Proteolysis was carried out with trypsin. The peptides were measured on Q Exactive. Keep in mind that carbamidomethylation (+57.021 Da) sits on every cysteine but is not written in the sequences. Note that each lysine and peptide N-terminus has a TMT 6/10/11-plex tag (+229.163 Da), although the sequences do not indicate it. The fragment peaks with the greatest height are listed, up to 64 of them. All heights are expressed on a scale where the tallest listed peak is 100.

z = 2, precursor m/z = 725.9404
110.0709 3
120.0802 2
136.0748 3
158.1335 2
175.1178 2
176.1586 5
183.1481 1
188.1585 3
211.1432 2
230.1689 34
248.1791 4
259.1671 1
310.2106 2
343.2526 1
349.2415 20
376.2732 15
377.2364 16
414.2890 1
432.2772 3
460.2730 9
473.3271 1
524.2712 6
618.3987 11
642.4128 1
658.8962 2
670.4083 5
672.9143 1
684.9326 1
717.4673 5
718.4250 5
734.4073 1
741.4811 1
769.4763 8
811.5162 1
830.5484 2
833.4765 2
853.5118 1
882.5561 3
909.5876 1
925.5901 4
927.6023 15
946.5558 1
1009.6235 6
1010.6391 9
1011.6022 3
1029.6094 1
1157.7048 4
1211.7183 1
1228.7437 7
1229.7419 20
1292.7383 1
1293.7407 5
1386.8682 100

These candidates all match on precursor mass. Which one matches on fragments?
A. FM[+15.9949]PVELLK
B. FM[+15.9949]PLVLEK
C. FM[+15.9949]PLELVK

It's B: FM[+15.9949]PLVLEK.

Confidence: confident, 99%
Annotation:
376.2732 → y1
618.3987 → y3
717.4673 → y4
830.5484 → y5
927.6023 → y6
377.2364 → b1
524.2712 → b2
734.4073 → b4
833.4765 → b5
946.5558 → b6
909.5876 → y6-H2O
1010.6391 → y7-CH4SO
460.2730 → b2-CH4SO
670.4083 → b4-CH4SO
769.4763 → b5-CH4SO
882.5561 → b6-CH4SO
1011.6022 → b7-CH4SO
349.2415 → a1
310.2106 → int(PLV)
120.0802 → Imm-F
230.1689 → tag ion